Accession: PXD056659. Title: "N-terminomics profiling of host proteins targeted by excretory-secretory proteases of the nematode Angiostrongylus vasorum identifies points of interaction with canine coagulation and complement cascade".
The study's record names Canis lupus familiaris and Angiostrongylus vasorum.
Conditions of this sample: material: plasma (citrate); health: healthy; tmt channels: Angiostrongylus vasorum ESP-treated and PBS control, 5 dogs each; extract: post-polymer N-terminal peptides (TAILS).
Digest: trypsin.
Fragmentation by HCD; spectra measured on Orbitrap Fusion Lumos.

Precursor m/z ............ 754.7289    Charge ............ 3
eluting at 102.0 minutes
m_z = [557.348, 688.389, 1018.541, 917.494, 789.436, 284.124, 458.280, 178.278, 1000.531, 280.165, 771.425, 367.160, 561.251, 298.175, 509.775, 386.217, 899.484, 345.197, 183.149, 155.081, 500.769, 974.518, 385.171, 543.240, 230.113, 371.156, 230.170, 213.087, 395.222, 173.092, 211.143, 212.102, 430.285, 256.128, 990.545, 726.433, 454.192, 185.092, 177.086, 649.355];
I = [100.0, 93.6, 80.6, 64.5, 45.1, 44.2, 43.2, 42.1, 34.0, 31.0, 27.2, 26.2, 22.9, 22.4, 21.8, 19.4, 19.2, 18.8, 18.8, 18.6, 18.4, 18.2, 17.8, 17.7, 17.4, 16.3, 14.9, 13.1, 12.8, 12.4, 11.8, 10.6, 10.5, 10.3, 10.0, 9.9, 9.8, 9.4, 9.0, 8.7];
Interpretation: (tmt)-DIVMTQTPLSLSVSPGETAS
Estimated confidence: 90%
Modified residues: a TMT 6/10/11-plex tag on the N-terminus; Chemical formula: C94[13C]4H165N22[15N]O35S; Calculated monoisotopic mass: 2261.1664 Da; Precursor error: -0.7 ppm; Cleavages seen: 9 of 19; Precursor neutral mass: 2261.165 Da; Stretches of unproven order: P8-S14, P15-T18, A19-S20
Peaks accounted for:
155.081: internal-PG
173.092: internal-TA
177.086: y2
183.149: internal-PL-28
185.092: internal-SP
211.143: internal-PL
212.102: internal-TQ-18
230.113: internal-TQ
230.170: tag ion
280.165: internal-PLS-18
284.124: internal-PGE
298.175: internal-PLS
345.197: b1
371.156: internal-SPGE
385.171: internal-PGET
430.285: a2
458.280: b2
543.240: y6-18
557.348: b3
561.251: y6
688.389: b4
771.425: b5-18
789.436: b5
899.484: b6-18
917.494: b6
990.545: a7
1000.531: b7-18
1018.541: b7